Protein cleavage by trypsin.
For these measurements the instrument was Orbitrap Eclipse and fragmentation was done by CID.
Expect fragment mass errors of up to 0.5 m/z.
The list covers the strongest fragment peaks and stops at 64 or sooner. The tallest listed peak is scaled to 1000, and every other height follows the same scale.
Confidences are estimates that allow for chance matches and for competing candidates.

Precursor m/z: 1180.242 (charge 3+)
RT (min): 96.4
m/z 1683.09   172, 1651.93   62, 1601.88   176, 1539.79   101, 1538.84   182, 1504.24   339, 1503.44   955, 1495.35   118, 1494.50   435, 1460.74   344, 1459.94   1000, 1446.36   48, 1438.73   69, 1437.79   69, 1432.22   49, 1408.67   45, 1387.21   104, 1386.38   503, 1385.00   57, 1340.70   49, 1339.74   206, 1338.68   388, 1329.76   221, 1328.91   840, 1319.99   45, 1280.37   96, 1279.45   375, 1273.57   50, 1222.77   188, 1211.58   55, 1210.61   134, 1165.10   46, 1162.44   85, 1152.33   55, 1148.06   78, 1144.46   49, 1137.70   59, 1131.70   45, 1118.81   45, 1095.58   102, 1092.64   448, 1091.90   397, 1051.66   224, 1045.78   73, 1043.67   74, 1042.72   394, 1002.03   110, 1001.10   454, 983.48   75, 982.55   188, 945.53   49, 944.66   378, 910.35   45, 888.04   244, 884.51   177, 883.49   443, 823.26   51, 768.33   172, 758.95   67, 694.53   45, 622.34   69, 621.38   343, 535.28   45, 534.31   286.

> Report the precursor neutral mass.
3537.704 Da, the result of (m/z minus 1.00728) times 3.

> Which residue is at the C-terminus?
Arginine, written R.

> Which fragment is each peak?
y(4) at 534.31, y(5) at 621.38, y(6) at 768.33, y(7) at 883.49, y(8) at 982.55, y(9) at 1095.58, y(10) at 1210.61, y(11) at 1338.68, y(12) at 1437.79, y(13) at 1538.84, y(14) at 1651.93, b(7) at 1144.46, b(8) at 1273.57, b(9)++ at 694.53, b(10)++ at 758.95, b(12)++ at 888.04, b(13)++ at 944.66, b(14)++ at 1001.10, b(15)++ at 1051.66, b(17)++ at 1165.10, b(18)++ at 1222.77, b(19)++ at 1279.45, b(20)++ at 1328.91, b(21)++ at 1386.38, b(22)++ at 1459.94, b(23)++ at 1503.44, b(26)++ at 1683.09, b(15)-H2O++ at 1042.72, y(4) 13C at 535.28, y(5) 13C at 622.34, y(7) 13C at 884.51, y(8) 13C at 983.48, y(10) 13C at 1211.58, y(11) 13C at 1339.74, y(12) 13C at 1438.73, y(13) 13C at 1539.79

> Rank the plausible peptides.
(+304.21)-HSLEEEDENEEEILTVQDLVDFSPVYR (0.99)